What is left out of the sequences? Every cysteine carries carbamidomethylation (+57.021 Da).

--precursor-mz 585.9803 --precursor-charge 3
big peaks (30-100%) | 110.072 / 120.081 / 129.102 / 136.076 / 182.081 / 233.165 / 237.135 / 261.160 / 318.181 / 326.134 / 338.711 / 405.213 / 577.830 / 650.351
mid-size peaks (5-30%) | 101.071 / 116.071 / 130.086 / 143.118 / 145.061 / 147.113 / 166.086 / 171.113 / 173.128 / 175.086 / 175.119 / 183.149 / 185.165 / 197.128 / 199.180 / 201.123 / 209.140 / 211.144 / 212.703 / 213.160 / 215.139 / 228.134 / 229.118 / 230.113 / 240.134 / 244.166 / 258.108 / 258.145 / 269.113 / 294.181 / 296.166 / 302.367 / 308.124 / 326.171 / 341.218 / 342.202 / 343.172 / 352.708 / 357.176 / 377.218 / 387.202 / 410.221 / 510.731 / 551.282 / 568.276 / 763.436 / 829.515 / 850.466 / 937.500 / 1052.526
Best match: HVEKPIDSSIVEQFK [confident]
Modifications: none | Error: -0.7 ppm | Share of listed intensity explained: 36% | Bonds covered: 10 of 14 | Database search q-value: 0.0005 | Observed mass: 1754.919 Da | Residues whose order the peaks leave open: H1-V2, E3-P5, E12-Q13
Annotation: immonium Q = 101.071, immonium H = 110.072, immonium F = 120.081, y1-H2O = 129.102, y1-NH3 = 130.086, y1 = 147.113, a2 = 209.140, b2 = 237.135, y2 = 294.181, b5++ = 296.166, int. PID = 326.171, int. IVE = 342.202, b6++ = 352.708, int. VEQ = 357.176, y3-NH3 = 405.213, b7++ = 410.221, y4 = 551.282, y5 = 650.351, y6 = 763.436, y7 = 850.466, y8 = 937.500, y9 = 1052.526

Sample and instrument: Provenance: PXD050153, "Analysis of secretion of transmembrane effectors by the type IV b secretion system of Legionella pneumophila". Source organism: Legionella pneumophila. Protein digestion was performed with trypsin. Instrument used: Q Exactive. Fragmentation used: HCD.